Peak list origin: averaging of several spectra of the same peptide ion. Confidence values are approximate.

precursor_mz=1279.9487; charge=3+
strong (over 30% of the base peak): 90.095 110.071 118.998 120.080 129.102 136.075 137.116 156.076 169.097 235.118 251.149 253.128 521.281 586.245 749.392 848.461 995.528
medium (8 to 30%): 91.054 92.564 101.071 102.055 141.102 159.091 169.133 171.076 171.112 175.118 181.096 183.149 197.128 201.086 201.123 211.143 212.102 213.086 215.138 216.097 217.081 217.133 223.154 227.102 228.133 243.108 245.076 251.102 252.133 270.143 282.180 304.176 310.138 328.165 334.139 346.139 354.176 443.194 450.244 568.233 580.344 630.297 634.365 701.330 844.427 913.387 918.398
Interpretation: HLAGAAIDVFPTEPATN[+0.9840]SDPFTSPLCEFDNVLLTPH
Est. probability: 50%
Competing matches: HLAGAAIDVFPTEPATNSDPFTSPLCEFDN[+0.9840]VLLTPH (prob. 40%)
Source protein: D-3-phosphoglycerate dehydrogenase (serA, P0A9T0)
Ions assigned for the first candidate:
| m/z | ion |
|---|---|
| 102.055 | E immonium |
| 110.071 | H immonium |
| 120.080 | F immonium |
| 156.076 | y1 |
| 223.154 | a2 |
| 235.118 | y2-H2O |
| 251.149 | b2 |
| 252.133 | PAT-H2O internal |
| 253.128 | y2 |
| 270.143 | PAT internal |
| 304.176 | b3-H2O |
| 346.139 | LCE internal |
| 354.176 | y3 |
| 443.194 | PLCE internal |
| 450.244 | b5 |
| 521.281 | b6 |
| 580.344 | y5 |
| 634.365 | b7 |
| 749.392 | b8 |
| 848.461 | b9 |
| 995.528 | b10 |

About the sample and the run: Sample organism: Escherichia coli. Spectra were acquired by HCD fragmentation.